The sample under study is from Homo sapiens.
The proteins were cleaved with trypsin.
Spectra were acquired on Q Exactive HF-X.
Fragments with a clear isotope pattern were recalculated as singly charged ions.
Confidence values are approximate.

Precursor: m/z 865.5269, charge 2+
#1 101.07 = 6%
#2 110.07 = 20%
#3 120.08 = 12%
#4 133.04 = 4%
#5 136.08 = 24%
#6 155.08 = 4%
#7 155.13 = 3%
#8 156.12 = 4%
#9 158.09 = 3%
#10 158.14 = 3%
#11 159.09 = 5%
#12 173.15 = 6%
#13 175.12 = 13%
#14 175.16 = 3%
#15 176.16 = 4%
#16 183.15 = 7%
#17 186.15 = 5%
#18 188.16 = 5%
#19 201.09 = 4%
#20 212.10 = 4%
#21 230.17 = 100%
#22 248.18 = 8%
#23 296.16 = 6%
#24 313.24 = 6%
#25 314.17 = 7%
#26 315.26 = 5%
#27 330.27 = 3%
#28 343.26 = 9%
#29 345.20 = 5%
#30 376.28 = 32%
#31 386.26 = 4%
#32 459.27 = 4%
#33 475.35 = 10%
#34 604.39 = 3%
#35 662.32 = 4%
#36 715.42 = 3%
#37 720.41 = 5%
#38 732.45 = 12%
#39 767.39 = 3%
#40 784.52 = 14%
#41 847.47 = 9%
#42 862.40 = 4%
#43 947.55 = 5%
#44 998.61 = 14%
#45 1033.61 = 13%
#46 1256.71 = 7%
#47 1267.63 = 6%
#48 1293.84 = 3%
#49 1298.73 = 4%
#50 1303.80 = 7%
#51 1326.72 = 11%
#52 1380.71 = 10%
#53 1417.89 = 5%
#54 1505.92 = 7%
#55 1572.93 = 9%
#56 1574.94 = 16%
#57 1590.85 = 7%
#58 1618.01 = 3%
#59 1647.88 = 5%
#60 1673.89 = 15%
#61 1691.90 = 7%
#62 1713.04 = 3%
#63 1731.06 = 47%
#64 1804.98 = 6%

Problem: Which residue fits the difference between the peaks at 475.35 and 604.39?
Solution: The peaks are 129.04 apart, matching glutamate (E) with residue mass 129.04.

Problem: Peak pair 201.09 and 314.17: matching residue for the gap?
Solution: Gap: 113.08 | Match: leucine or isoleucine (L/I) | Residue mass: 113.08

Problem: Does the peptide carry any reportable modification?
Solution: Affirmative: acetylation on the N-terminus, a TMT 6/10/11-plex tag on K5 and a TMT 6/10/11-plex tag on K11.

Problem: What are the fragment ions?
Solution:
376.28,y1+
475.35,y2+
604.39,y3+
732.45,y4+
847.47,y5+
1303.80,y7+
201.09,b2+
314.17,b3+
784.52,b5+
998.61,b7+
715.42,y4-NH3+
296.16,b3-H2O+
101.07,immonium Q
230.17,whole tag

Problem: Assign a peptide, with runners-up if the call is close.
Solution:
- [Acetyl]-ASLLK[TMT6plex]VDQEVK[TMT6plex], firm

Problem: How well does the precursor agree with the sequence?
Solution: Against the calculated m/z of 865.5268, the error is +0.1 ppm.

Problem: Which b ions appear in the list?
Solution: b2, b3, b5 and b7.

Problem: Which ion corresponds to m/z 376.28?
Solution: The signal at m/z 376.28 is annotated y1+: the last residue (K), charge 1+.